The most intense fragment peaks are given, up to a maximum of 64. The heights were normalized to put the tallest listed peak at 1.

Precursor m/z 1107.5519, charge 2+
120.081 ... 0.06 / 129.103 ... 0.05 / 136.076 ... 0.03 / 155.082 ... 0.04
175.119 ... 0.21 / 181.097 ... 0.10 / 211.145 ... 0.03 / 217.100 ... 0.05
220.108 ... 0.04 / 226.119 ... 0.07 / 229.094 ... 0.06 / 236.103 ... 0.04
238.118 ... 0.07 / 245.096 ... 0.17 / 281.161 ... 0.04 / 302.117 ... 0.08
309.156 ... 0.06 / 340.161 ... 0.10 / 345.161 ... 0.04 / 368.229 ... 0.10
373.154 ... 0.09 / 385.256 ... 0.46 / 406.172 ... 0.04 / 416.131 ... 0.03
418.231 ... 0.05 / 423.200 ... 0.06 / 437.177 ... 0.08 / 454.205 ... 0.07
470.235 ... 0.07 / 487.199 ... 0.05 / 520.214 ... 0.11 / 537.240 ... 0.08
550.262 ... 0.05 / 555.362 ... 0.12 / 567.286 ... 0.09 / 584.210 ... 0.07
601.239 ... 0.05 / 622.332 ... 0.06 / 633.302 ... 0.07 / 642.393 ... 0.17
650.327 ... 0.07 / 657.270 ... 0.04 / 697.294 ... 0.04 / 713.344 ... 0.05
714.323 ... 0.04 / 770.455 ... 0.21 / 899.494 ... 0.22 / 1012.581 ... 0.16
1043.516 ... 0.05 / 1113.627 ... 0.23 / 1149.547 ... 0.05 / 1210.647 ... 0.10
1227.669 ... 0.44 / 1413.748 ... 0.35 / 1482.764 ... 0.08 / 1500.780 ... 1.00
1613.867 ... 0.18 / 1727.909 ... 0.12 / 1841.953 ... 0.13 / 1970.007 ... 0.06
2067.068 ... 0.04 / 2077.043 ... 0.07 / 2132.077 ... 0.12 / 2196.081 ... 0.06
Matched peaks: 155.082 is internal-PG, 175.119 is y1, 181.097 is b2-CH4SO, 211.145 is internal-LP, 217.100 is a2, 226.119 is internal-PGA, 229.094 is internal-NN, 238.118 is b3-CH4SO, 245.096 is b2, 302.117 is b3, 309.156 is b4-CH4SO, 340.161 is internal-PGAN, 345.161 is a4, 368.229 is y3-NH3, 373.154 is b4, 385.256 is y3, 423.200 is b5-CH4SO, 454.205 is internal-PGANN, 487.199 is b5, 537.240 is b6-CH4SO, 555.362 is y5, 567.286 is internal-PGANNI, 584.210 is b6-NH3, 601.239 is b6, 642.393 is y6, 650.327 is b7-CH4SO, 697.294 is b7-NH3, 714.323 is b7, 770.455 is y7, 899.494 is y8, 1012.581 is y9, 1113.627 is y10, 1210.647 is y11-NH3, 1227.669 is y11, 1413.748 is y12, 1482.764 is y13-H2O, 1500.780 is y13, 1613.867 is y14, 1727.909 is y15, 1841.953 is y16, 1970.007 is y18, 2067.068 is y19
Best hit: M[Oxidation]PGANNISWNTLEQSGLPLR
Est. probability: 99%
Modified residues: oxidation on M1; Molecular formula: C95H152N28O31S; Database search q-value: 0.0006; Residues whose order the peaks leave open: G16-L17, P18-L19

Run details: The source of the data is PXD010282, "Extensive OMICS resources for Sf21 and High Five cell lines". Species in the dataset: Spodoptera frugiperda and Trichoplusia ni. Recorded for this sample: strain: Sf21; material: cells; extract: tryptic peptides, high pH reversed-phase prefractionated; method: MaxQuant Andromeda peak list, HCD FTMS. Digestion protease: trypsin. The software merged each recognised isotope cluster into one peak at charge 1.